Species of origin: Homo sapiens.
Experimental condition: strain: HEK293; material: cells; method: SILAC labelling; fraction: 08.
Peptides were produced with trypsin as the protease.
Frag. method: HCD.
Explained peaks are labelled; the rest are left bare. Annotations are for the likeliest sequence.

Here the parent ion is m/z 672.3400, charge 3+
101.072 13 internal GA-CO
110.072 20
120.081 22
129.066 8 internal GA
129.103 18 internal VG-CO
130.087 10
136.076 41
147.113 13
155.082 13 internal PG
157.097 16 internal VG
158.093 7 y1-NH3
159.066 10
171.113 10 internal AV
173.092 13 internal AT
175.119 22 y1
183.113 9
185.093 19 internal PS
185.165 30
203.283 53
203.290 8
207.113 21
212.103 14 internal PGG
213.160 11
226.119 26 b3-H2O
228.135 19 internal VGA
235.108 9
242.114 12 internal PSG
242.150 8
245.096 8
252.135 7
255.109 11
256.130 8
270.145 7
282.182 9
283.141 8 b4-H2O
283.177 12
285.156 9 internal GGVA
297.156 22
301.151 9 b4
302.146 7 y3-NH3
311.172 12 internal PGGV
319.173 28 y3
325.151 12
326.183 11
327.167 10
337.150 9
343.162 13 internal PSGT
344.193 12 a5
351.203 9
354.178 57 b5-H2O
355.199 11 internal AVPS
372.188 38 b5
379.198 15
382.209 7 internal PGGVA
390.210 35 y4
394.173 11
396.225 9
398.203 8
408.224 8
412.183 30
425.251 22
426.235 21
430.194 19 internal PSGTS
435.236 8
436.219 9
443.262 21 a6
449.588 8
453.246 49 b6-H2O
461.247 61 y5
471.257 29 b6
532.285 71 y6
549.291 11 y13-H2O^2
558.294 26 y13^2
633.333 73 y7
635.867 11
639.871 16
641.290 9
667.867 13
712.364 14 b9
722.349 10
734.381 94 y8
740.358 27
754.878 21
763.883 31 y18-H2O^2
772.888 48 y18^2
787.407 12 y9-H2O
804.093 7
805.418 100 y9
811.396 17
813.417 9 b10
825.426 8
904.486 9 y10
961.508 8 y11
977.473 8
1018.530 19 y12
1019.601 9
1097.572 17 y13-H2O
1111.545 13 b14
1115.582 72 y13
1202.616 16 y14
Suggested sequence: GSVGAVPSGTSPGGVATTAAAGSR
Posterior probability: 0.90
Mods: none
Formula: C82H139N27O32
Precursor mass error: -4.8 ppm
Bonds covered: 17 of 23
Taxon: Homo sapiens
Observed mass: 2013.998 Da
Order not shown by the fragments: G1-G4, P7-G9, G22-S23